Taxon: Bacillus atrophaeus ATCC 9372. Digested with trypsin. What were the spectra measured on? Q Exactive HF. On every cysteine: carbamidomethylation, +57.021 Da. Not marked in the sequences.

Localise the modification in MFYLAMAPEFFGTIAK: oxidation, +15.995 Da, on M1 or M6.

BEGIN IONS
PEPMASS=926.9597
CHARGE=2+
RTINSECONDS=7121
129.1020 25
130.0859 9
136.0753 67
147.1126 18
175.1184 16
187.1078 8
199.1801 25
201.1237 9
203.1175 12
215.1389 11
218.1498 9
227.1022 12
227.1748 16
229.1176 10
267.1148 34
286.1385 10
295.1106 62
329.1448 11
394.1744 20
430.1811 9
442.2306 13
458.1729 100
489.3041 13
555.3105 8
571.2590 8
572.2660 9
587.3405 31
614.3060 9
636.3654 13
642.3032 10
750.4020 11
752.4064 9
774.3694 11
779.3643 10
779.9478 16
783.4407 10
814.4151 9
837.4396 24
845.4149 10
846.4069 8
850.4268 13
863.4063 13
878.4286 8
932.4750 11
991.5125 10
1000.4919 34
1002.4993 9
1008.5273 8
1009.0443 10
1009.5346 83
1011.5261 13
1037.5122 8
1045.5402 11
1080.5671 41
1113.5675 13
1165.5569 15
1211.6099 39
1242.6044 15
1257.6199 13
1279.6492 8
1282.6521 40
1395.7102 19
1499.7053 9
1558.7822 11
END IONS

The assignment to M1 agrees with b2+ at 295.1106, b3+ at 458.1729 and y12+ at 1282.6521, while the assignment to M6 does not. M1 is the site: M[Oxidation]FYLAMAPEFFGTIAK.

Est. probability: 90%
Annotation: 458.1729 is b3+ | 1009.5346 is y9+ | 136.0753 is imm(Y) | 295.1106 is b2+ | 1080.5671 is y10+ | 1282.6521 is y12+ | 1211.6099 is y11+ | 267.1148 is a2+ | 129.1020 is y1-H2O+ | 394.1744 is b3-CH4SO+ | 1395.7102 is y13+ | 147.1126 is y1+ | 489.3041 is y5+ | 636.3654 is y6+ | 227.1022 is internal PE | 215.1389 is internal TI | 1558.7822 is y14+ | 783.4407 is y7+ | 991.5125 is y9-H2O+ | 642.3032 is b5+ | 130.0859 is y1-NH3+ | 201.1237 is y2-NH3+ | 430.1811 is a3+ | 218.1498 is y2+ | 571.2590 is b4+